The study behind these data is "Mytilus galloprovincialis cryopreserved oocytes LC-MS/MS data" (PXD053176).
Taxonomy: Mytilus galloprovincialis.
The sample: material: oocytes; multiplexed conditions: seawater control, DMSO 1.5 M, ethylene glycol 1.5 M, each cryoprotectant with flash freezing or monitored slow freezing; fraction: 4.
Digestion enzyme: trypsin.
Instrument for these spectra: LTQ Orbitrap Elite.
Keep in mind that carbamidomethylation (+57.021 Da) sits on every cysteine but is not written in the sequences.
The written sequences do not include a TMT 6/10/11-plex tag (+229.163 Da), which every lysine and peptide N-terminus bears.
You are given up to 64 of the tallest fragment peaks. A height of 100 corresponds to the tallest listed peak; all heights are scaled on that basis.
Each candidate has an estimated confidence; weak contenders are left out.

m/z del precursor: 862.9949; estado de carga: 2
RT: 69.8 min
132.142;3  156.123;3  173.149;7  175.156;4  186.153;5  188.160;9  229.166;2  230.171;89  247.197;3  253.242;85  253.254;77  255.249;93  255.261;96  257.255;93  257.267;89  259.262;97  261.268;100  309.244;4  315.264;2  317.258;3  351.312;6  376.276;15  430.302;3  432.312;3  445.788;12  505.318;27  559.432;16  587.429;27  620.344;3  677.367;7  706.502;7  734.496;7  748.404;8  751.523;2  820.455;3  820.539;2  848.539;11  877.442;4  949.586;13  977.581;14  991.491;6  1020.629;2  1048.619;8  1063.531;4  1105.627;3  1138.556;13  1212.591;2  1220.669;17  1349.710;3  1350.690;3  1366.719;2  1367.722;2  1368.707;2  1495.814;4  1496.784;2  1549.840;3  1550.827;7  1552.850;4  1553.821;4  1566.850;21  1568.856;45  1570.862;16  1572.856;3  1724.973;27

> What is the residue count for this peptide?
Residues: 9.

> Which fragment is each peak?
y1+ +K at 376.28 | y2+ +E at 505.32 | y3+ +D at 620.34 | y4+ +G at 677.37 | y5+ +A at 748.40 | y6+ +E at 877.44 | y7+ +N at 991.49 | y8+ +F at 1138.56 | b1+ +K at 587.43 | b2+ +F at 734.50 | b3+ +N at 848.54 | b4+ +E at 977.58 | b5+ +A at 1048.62 | b7+ +GD at 1220.67 | b8+ +E at 1349.71 | a1+ at 559.43 | a2+ at 706.50 | a3+ at 820.54 | a4+ at 949.59 | a5+ at 1020.63 | parent+ at 1724.97 | tag ion at 230.17

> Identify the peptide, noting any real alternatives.
KFNEAGDEK
Match confidence: 99%

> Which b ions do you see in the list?
b1, b2, b3, b4, b5, b7 and b8.

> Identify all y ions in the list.
y1, y2, y3, y4, y5, y6, y7 and y8.

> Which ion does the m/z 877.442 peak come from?
The ion at m/z 877.442 is y6+, corresponding to the last 6 residues (EAGDEK), charge 1+.

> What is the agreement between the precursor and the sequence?
Expected m/z 862.9929; deviation +2.3 ppm.